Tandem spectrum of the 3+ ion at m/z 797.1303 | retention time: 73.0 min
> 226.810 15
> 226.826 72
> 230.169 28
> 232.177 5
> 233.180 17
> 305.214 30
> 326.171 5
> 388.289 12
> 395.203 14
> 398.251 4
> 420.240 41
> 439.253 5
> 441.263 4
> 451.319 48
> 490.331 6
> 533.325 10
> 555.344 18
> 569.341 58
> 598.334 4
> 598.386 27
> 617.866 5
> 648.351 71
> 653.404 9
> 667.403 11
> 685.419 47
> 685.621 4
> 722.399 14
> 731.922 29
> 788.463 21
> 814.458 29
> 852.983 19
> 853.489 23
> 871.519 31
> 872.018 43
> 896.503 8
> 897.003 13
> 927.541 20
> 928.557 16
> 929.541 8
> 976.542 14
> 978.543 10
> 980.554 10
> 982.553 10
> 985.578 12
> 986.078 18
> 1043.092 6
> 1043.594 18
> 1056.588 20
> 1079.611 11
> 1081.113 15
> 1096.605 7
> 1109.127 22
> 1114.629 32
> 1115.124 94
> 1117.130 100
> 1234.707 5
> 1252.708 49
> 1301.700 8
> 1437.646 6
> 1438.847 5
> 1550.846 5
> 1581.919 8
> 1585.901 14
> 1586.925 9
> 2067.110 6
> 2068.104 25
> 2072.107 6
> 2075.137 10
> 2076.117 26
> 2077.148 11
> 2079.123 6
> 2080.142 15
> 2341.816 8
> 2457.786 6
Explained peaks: 451.319 -> y1, 598.386 -> y2, 685.419 -> y3, 814.458 -> y4, 927.541 -> y5, 1056.588 -> y6, 1252.708 -> y8, 871.519 -> y10++, 985.578 -> y12++, 420.240 -> b1, 533.325 -> b2, 648.351 -> b3, 569.341 -> b5++, 617.866 -> b6++, 667.403 -> b7++, 731.922 -> b8++, 788.463 -> b9++, 852.983 -> b10++, 896.503 -> b11++, 326.171 -> int. PVE, 439.253 -> int. PVEL, 305.214 -> intact tag, 853.489 -> b10++ iso1, 872.018 -> y10++ iso1, 897.003 -> b11++ iso1, 986.078 -> y12++ iso1
Shortlist:
#1 (tmtpro)-DLDGK(tmtpro)PVELESFK(tmtpro) - 0.99
Elemental formula: C90[13C]21H180N18[15N]6O32
Mass error: -1.3 ppm
Matched intensity: 47%
Bonds covered: 11 of 12
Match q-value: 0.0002
Protein: Thiol:disulfide interchange protein tlpA (resA, Q6MJ38)
Residues: 62-74
Taxon: Bdellovibrio bacteriovorus
Precursor neutral mass: 2388.369 Da
Order taken from the database: G4-K5

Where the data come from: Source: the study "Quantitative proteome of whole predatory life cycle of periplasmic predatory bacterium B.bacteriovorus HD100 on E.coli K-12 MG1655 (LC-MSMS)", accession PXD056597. Sample source (organism): Bdellovibrio bacteriovorus HD100. The sample: strain: HD100 and K-12 MG1655; material: cell pellet; genotype: wild type; medium: Ca/HEPES buffer. Proteins were digested with trypsin. Note that the instrument was Orbitrap Fusion Lumos.